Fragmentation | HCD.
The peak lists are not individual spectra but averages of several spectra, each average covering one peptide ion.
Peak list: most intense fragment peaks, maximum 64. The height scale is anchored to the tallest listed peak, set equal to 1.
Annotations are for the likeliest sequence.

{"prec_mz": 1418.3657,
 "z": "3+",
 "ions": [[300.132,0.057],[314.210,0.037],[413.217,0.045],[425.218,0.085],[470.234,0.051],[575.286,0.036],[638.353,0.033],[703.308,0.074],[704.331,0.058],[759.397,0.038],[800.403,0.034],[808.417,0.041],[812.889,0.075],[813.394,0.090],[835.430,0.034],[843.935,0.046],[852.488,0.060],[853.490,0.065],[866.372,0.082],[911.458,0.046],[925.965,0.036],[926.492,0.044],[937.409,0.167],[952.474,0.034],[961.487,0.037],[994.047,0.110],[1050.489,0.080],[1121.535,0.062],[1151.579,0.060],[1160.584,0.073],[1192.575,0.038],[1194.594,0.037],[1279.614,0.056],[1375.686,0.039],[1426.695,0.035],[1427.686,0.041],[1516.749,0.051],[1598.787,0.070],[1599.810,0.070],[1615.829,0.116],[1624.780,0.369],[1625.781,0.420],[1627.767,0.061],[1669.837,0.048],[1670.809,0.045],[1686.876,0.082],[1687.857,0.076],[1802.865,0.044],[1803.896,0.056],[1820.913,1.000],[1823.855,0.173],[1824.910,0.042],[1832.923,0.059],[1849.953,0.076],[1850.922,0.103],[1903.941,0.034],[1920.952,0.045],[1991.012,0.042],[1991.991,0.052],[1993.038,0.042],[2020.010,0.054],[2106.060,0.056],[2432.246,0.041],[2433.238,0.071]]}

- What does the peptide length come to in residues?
  It has 38 residues.

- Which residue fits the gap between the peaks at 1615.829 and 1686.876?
  The peaks are 71.047 apart, matching alanine (A) with residue mass 71.037.

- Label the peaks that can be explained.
  y3 425.218; internal-PTFSAA 575.286; y5 703.308; b14++ 808.417; y14++ 812.889; y14++ isotope 813.394; b15-NH3++ 835.430; b15++ 843.935; y6 866.372; y7 937.409; b17-NH3++ 952.474; y8 1050.489; y9 1121.535; b21-H2O++ 1151.579; b21++ 1160.584; y10 1192.575; y11 1279.614; y37+++ 1375.686; y12 1426.695; y12 isotope 1427.686; b13 1516.749; b14-NH3 1598.787; b14-NH3 isotope 1599.810; b14 1615.829; y14 1624.780; y14 isotope 1625.781; b15-NH3 1669.837; b15 1686.876; b15 isotope 1687.857; y16-H2O 1802.865; y16-NH3 1803.896; y16 1820.913; b16-NH3 1832.923; b16 1849.953; b17-NH3 1903.941; b17 1920.952; y18 1991.012; y18 isotope 1991.991; b18 2020.010; y19 2106.060; b22 2433.238

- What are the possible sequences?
  QIADDYQQALRDVVAYAVQN[+0.9840]GIPVPTFSAAIAYYDSYR (99%)